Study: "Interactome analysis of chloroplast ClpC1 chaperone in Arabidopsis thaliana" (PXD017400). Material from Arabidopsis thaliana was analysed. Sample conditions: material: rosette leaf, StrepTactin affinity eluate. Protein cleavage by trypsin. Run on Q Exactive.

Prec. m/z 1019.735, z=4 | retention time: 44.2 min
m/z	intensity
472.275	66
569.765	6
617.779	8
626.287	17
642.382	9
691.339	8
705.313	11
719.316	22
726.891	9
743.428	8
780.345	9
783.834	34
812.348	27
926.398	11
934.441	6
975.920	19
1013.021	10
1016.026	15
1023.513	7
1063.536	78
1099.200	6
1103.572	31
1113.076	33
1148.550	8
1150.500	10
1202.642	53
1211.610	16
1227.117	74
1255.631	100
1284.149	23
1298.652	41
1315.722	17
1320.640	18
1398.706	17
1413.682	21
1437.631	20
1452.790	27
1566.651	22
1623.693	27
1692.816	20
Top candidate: GKEM[Oxidation]SK[Carbamidomethyl]AESETGEEGPMVTESDIQHIVSSWTGIPVEK, 0.15; else GK[Carbamidomethyl]EM[Oxidation]SKAESETGEEGPMVTESDIQHIVSSWTGIPVEK, 0.15
Too few site-determining ions to place the modification firmly.
Interpreted peaks under the best match:
* 1255.631 = y23(2+)
* 1063.536 = y19(2+)
* 1227.117 = y22(2+)
* 472.275 = y4
* 1202.642 = y11
* 783.834 = b14(2+)
* 1113.076 = y20(2+)
* 1103.572 = y10
* 1623.693 = b15
* 812.348 = b15(2+)
* 1452.790 = y13
* 1566.651 = b14
* 719.316 = b13(2+)
* 1437.631 = b13
* 975.920 = b18(2+)
* 626.287 = b11(2+)
* 1315.722 = y12
* 926.398 = b17(2+)
* 1150.500 = b10
* 1013.021 = y18(2+)
* 642.382 = y6
* 726.891 = y13(2+)
* 743.428 = y7
* 934.441 = b8